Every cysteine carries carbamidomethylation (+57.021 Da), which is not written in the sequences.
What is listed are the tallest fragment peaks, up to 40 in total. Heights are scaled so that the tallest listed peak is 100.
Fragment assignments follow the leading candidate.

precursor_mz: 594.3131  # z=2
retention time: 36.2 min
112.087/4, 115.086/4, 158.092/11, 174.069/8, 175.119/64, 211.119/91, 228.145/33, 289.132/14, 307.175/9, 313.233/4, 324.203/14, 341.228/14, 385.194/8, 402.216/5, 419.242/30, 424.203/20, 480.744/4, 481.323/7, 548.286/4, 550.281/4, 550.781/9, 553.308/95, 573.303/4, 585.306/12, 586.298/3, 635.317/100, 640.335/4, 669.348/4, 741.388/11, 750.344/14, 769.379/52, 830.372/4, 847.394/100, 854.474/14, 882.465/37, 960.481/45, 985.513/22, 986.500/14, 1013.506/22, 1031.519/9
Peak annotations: 635.317 (y5), 847.394 (y7), 553.308 (b5), 211.119 (b2-NH3), 175.119 (y1), 769.379 (b7), 960.481 (y8), 882.465 (b8), 228.145 (b2), 419.242 (y3), 985.513 (a9), 1013.506 (b9), 424.203 (y7++), 750.344 (y6), 324.203 (b3-NH3), 854.474 (a8), 289.132 (y2-NH3), 341.228 (b3), 585.306 (parent-H2O++), 741.388 (a7), 158.092 (y1-NH3), 385.194 (b7++), 402.216 (y3-NH3), 550.281 (y9-NH3++), 830.372 (y7-NH3), 480.744 (y8++), 313.233 (a3), 112.087 (immonium R-NH3), 640.335 (b6), 548.286 (y4)
Proposed sequence: ARLPDSELMR
Certainty: 0.99
Also possible: none in contention
Molecular formula: C49H86N16O16S
Theoretical neutral mass: 1186.6128 Da
Precursor mass error: -1.0 ppm
Explained intensity: 92%
Bonds covered: 8 of 9
Protein match: Protrudin (ZFYVE27, Q5T4F4)
Order not shown by the fragments: A1-R2

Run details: Organism(s): Homo sapiens. The proteins underwent trypsin digestion. The method of fragmentation was HCD.